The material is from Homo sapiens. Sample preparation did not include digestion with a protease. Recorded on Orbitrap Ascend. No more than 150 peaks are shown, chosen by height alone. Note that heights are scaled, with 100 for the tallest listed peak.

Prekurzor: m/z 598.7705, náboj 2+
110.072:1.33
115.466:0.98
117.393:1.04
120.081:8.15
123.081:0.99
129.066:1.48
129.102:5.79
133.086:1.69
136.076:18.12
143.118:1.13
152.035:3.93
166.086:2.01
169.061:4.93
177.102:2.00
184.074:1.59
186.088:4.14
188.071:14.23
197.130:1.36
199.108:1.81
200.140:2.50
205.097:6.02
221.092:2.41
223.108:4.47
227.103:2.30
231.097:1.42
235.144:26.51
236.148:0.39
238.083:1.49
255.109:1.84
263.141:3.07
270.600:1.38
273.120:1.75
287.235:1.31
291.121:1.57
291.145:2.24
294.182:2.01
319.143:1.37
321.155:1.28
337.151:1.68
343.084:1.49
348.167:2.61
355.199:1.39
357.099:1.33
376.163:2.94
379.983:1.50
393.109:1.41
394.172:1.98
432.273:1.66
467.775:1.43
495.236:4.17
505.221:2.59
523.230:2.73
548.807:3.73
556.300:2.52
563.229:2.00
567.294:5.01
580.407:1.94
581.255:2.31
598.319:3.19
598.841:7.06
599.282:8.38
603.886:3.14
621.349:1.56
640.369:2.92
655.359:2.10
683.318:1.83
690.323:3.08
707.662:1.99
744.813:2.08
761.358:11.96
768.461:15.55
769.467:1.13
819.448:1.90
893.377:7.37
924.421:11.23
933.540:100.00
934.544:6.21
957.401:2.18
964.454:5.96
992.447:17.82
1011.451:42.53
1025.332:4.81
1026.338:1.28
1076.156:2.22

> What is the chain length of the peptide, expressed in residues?
Its length is 10 residues.

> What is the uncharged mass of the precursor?
Computed: 1195.526 Da. Method: (m/z − 1.00728) × 2.

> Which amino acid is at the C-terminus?
W, that is, tryptophan.

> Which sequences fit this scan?
GQSYADRDVW
Reliability: 99%

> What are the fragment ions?
Imm-Y (136.08); b2-NH3 (169.06); b2 (186.09); y1 (205.10); b3-H2O (255.11); b3 (273.12); y5-NH3++ (337.15); y5 (690.32); y6 (761.36); b8 (893.38); y7 (924.42); a9 (964.45); b9 (992.45); y8 (1011.45)